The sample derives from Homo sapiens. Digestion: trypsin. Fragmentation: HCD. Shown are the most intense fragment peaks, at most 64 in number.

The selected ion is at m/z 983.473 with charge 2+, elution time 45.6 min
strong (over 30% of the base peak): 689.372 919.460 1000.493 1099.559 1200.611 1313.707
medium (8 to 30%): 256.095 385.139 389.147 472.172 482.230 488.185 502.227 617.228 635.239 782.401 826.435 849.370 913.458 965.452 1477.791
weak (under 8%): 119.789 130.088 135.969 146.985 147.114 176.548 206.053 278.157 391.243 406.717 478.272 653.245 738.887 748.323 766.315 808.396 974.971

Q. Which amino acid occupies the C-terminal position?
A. K, lysine.

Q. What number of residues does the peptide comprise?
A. Residue count: 18.

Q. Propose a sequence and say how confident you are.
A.
1. DGTESYLTVSSHPNSLMK (99%)

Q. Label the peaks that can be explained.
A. 130.09 (y1-17) | 147.11 (y1) | 256.10 (b3-18) | 278.16 (y2) | 385.14 (b4-18) | 391.24 (y3) | 472.17 (b5-18) | 478.27 (y4) | 635.24 (b6-18) | 653.25 (b6) | 689.37 (y6) | 738.89 (y13^2) | 748.32 (b7-18) | 766.32 (b7) | 782.40 (y14^2) | 826.44 (y7) | 849.37 (b8-18) | 913.46 (y8) | 974.97 (precursor-17^2) | 1000.49 (y9) | 1099.56 (y10) | 1200.61 (y11) | 1313.71 (y12)

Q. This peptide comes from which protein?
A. Serine/threonine-protein kinase PLK1 (PLK1, P53350), residues 457 to 474.

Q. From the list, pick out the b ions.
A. b6 and b7.

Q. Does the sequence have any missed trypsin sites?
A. No missed cleavages.